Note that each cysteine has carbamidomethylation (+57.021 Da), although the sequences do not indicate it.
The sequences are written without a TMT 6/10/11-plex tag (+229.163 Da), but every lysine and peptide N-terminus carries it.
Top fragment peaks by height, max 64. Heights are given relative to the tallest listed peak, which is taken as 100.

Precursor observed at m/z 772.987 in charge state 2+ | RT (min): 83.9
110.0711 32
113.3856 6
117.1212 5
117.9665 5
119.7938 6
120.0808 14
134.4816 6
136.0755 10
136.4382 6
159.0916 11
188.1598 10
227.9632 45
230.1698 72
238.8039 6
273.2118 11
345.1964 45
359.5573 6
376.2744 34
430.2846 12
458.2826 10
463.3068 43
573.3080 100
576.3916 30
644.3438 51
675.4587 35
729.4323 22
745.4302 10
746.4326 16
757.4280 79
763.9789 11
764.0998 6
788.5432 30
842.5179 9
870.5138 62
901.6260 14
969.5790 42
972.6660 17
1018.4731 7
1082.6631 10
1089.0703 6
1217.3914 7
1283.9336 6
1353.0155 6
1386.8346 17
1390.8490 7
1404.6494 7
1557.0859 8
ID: DLDALIVISK
Posterior probability: 99%
Modified residues: only the fixed ones
Calculated monoisotopic mass: 1543.9591 Da
Explained intensity: 72%
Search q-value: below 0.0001
Observed mass: 1543.959 Da
Marked peaks:
- y1, 376.2744
- y2, 463.3068
- y3, 576.3916
- y4, 675.4587
- y5, 788.5432
- y6, 901.6260
- y7, 972.6660
- b1, 345.1964
- b2, 458.2826
- b3, 573.3080
- b4, 644.3438
- b5, 757.4280
- b6, 870.5138
- b7, 969.5790
- b8, 1082.6631
- a2, 430.2846
- a5, 729.4323
- a6, 842.5179
- p-H2O++, 763.9789
- cleaved tag, 230.1698

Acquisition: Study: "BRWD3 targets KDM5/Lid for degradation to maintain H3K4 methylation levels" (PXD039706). Species sampled: Drosophila melanogaster. Sample conditions: material: embryos; time: 18-24 h after egg laying; extract: anti-HA immunoprecipitation; mixed conditions: BRWD3-HA IP and Oregon-R control IP, 3 replicates each. Cleaved with trypsin. Run on Orbitrap Fusion, fragmented with HCD.